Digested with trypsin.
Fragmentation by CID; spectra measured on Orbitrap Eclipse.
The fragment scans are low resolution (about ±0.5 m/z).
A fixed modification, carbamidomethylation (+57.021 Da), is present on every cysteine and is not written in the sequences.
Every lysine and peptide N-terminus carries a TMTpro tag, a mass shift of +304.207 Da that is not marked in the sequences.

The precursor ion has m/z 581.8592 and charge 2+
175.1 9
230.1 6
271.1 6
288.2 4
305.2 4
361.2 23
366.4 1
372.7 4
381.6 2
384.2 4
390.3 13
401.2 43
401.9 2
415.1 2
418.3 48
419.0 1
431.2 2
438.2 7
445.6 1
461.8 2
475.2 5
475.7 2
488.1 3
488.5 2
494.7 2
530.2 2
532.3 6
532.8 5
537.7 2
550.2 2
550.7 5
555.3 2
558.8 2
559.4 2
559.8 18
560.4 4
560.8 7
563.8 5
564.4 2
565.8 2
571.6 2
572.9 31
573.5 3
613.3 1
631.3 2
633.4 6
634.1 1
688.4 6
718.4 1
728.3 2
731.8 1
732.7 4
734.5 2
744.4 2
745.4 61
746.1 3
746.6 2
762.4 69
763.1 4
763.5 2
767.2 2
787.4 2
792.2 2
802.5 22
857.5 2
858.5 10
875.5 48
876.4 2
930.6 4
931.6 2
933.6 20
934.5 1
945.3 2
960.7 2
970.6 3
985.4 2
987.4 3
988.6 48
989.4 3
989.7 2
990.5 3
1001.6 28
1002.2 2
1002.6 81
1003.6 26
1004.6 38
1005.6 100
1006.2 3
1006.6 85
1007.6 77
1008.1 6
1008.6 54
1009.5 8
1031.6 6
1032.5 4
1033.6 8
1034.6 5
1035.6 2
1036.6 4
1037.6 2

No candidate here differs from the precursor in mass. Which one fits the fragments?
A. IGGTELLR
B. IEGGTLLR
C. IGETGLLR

Candidate A, IGGTELLR. Tally of matched b and y ions: 15 for A, 10 for B and 13 for C.

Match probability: 99%
Matched peaks:
ion	m/z
y1	175.1
y2	288.2
y3-NH3	384.2
a1	390.3
y3	401.2
b1	418.3
b2	475.2
b3	532.3
precursor-H2O++	572.9
b4	633.4
y6	688.4
y7	745.4
b5	762.4
b6-NH3	858.5
b6	875.5
b6 iso1	876.4
b7-H2O	970.6
b7	988.6